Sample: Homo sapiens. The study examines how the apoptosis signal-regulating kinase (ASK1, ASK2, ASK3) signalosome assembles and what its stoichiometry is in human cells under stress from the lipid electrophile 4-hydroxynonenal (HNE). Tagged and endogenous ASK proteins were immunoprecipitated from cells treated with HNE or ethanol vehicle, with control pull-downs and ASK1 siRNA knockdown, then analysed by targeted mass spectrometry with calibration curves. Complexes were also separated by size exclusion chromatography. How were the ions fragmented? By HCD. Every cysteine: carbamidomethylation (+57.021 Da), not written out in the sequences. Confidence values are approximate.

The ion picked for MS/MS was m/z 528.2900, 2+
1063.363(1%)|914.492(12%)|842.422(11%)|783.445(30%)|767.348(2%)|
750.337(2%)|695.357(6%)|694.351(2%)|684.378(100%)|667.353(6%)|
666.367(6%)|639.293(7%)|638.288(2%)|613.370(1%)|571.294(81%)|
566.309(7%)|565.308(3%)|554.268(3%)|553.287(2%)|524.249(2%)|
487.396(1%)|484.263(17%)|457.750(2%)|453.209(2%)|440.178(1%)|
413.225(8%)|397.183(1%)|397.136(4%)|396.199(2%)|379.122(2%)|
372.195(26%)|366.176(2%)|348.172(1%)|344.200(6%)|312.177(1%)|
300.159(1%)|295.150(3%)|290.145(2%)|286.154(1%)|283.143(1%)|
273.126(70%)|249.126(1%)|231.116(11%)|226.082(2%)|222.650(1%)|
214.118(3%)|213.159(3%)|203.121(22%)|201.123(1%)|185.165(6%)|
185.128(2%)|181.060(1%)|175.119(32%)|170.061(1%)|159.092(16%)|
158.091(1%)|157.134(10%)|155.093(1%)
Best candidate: (+42.01)-VMVLSATHR, 99%
PTMs: acetylation on the N-terminus
Formula: C45H78N14O13S
Theoretical neutral mass: 1054.5593 Da
Error: +5.8 ppm
Bonds covered: 8 of 8
Order not fixed by the main ion series: none
Peak labels:
684.378  y6+
571.294  y5+
273.126  b2+
175.119  y1+
783.445  y7+
372.195  b3+
203.121  int. MV-CO
484.263  y4+
914.492  y8+
231.116  int. MV
413.225  y3+
344.200  a3+
185.165  int. VL-CO
667.353  y6-NH3+
666.367  y6-H2O+
554.268  y5-NH3+
295.150  y2-NH3+
213.159  int. VL
396.199  y3-NH3+
553.287  y5-H2O+
457.750  y8++
312.177  y2+
397.183  int. SATH
158.091  y1-NH3+
201.123  int. LS
286.154  y5++